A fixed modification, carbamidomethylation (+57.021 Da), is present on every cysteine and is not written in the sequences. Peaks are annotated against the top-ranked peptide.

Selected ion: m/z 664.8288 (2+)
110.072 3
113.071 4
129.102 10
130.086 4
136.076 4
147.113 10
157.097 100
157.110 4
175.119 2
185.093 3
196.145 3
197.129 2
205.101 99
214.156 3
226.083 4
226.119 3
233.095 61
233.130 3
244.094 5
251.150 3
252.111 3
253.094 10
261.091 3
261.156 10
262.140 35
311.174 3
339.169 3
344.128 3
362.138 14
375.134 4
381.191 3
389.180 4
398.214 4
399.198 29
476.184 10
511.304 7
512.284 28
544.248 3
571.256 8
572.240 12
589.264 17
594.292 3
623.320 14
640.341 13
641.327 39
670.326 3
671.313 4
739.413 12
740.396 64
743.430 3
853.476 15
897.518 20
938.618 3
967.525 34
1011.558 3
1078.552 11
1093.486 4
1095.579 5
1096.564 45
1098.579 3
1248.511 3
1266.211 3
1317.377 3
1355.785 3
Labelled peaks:
147.113 y1 +K
262.140 y2 +N(deam)
399.198 y3 +H
512.284 y4 +L
641.327 y5 +E
740.396 y6 +V
853.476 y7 +L
967.525 y8 +N
1096.564 y9 +E
233.095 b2 +TM
362.138 b3 +E
476.184 b4 +N
589.264 b5 +L
129.102 y1-H2O
130.086 y1-NH3
381.191 y3-H2O
623.320 y5-H2O
1078.552 y9-H2O
344.128 b3-H2O
571.256 b5-H2O
572.240 b5-NH3
670.326 b6-H2O
671.313 b6-NH3
205.101 a2
226.083 internal EN-H2O
244.094 internal EN
251.150 internal LH
253.094 internal HN(deam)
261.091 internal ME
375.134 internal MEN
110.072 imm. H
What it could be:
  TMENLVELHN(deam)K - 0.99
Elemental formula: C56H93N15O20S
Monoisotopic mass: 1327.6442 Da
Mass error: -0.9 ppm
Share of listed intensity explained: 71%
Cleavages seen: 9 of 10
Protein: Tubby-related protein 3 (TULP3, O75386)
Location: 354-364
Measured neutral mass: 1327.643 Da
Order taken from the database: T1-M2

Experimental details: This sample is of Homo sapiens origin. Digestion enzyme: trypsin. The fragmentation method was HCD.